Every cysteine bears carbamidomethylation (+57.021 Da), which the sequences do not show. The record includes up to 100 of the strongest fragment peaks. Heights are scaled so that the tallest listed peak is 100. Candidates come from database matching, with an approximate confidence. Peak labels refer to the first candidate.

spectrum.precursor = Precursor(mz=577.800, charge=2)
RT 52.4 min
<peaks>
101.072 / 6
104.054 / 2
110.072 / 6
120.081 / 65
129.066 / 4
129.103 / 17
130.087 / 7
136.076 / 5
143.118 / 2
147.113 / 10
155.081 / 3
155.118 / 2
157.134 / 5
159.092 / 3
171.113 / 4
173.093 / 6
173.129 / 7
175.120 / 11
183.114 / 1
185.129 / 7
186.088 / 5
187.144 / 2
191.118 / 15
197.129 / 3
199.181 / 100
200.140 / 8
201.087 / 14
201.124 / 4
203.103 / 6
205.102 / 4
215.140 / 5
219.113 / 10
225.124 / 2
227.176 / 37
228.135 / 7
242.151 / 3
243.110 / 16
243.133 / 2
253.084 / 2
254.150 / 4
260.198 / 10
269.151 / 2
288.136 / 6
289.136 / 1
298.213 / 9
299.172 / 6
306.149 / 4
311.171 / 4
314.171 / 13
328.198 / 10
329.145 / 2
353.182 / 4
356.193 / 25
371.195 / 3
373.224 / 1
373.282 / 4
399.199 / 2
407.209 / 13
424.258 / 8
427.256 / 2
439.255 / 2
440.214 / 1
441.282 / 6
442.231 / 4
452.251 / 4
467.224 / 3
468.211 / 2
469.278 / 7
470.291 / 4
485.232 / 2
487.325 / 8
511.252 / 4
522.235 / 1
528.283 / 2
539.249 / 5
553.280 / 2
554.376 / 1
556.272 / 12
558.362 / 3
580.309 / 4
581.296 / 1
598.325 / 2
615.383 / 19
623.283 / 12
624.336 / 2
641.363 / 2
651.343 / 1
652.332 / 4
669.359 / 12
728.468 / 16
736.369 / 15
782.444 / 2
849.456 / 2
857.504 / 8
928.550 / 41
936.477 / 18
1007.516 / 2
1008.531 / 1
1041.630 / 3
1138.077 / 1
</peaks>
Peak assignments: {"y1 +R": 175.120, "y3 +TM": 407.209, "y4 +D": 522.235, "y5 +T": 623.283, "y6 +L": 736.369, "y7 +L": 849.456, "y8 +S": 936.477, "y9 +A": 1007.516, "b2 +FA": 219.113, "b3 +S": 306.149, "y2-17": 289.136, "b3-18": 288.136, "a2": 191.118, "imm M": 104.054, "imm F": 120.081}
Match: FASLLTDTMR, 0.99
Mods: none | Theoretical neutral mass: 1153.5801 Da | Cleavages seen: 8 of 9 | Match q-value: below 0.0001 | Protein match: Methyltransferase domain-containing protein (HMPREF9195_01823, A0AA87NQE5) | Neutral mass: 1153.585 Da | Order taken from the database: T8-M9
Further peaks fit a co-eluting peptide: IIAELGANIIK/2 at m/z 577.86, with y1 147.113, b2 227.176, y2 260.198, b3 298.213, y3 373.282, b4 427.256, y4 487.325, y5 558.362, y6 615.383, y7 728.468, b8 782.444, y9 928.550, y10 1041.630

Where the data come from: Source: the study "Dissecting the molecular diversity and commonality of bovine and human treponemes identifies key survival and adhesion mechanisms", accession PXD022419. Sample conditions: material: cell pellet. Enzyme: trypsin. Note that the instrument was Q Exactive.